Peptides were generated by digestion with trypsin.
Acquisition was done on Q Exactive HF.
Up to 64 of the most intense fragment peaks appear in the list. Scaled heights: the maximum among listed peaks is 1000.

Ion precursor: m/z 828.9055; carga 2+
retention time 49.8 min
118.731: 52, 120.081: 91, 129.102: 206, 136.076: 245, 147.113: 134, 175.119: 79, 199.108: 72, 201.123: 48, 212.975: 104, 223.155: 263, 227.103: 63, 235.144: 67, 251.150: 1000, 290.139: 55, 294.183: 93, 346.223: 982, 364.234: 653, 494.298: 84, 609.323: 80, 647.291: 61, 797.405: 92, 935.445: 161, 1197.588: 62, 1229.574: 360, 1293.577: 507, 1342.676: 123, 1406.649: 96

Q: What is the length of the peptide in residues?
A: Length: 14 residues.

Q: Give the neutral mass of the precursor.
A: A neutral mass of 1655.796 Da follows from (m/z − 1.00728) × 2.

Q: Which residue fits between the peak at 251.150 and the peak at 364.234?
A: Here the gap is 113.084, a match for leucine or isoleucine (L/I) with its residue mass of 113.084.

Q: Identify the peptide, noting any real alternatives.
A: HLIPM[+15.9949]NPNDDSLFK
Reliability: 99%
Other contenders: n/a

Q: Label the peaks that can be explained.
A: 120.08 imm F, 129.10 y1-H2O, 147.11 y1, 201.12 internal SL, 223.16 a2, 251.15 b2, 294.18 y2, 346.22 b3-H2O, 364.23 b3, 494.30 y4, 609.32 y5, 647.29 y11++, 935.45 y8, 1229.57 y11-CH4SO, 1293.58 y11, 1406.65 y12

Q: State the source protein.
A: Plastin-1 (PLS1, A6H742), residues 144 to 157.

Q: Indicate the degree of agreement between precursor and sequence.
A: We calculate m/z 828.9061, so the error is -0.8 ppm.

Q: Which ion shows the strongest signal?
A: At m/z 251.150 the ion is b2, which denotes the first 2 residues (HL), charge 1+.